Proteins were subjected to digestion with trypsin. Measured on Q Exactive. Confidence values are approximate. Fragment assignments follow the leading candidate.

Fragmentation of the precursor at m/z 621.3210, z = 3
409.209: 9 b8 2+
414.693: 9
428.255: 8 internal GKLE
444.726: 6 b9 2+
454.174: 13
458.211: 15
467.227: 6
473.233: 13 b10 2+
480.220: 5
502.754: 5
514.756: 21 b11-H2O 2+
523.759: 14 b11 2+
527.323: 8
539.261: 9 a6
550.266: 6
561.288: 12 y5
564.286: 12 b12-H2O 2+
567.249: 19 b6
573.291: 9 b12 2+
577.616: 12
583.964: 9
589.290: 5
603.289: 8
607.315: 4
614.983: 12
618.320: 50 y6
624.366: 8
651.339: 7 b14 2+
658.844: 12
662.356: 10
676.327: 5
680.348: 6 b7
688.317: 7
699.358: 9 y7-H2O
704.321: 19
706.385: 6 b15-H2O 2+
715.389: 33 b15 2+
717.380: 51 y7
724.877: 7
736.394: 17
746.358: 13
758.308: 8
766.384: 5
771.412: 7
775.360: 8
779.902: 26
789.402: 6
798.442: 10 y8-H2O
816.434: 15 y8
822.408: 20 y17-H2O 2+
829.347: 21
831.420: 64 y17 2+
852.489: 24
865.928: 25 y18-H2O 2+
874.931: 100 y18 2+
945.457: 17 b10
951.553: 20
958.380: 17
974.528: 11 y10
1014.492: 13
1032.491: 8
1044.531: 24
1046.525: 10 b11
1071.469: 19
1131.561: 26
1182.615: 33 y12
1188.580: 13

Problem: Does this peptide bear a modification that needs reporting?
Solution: No reportable modification.

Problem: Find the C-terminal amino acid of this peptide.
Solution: D, that is, aspartate.

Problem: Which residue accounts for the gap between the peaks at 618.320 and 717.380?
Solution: The peaks are 99.060 apart, matching valine (V) with residue mass 99.068.

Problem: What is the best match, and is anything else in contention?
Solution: {"LSGGDHIHAGTVVGKLEGD": "99%"}

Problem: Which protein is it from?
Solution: Ribulose bisphosphate carboxylase large chain (rbcL, O03042), residues 320 to 338.

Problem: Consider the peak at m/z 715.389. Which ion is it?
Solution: m/z 715.389 = b15 2+; the first 15 residues (LSGGDHIHAGTVVGK), charge 2+.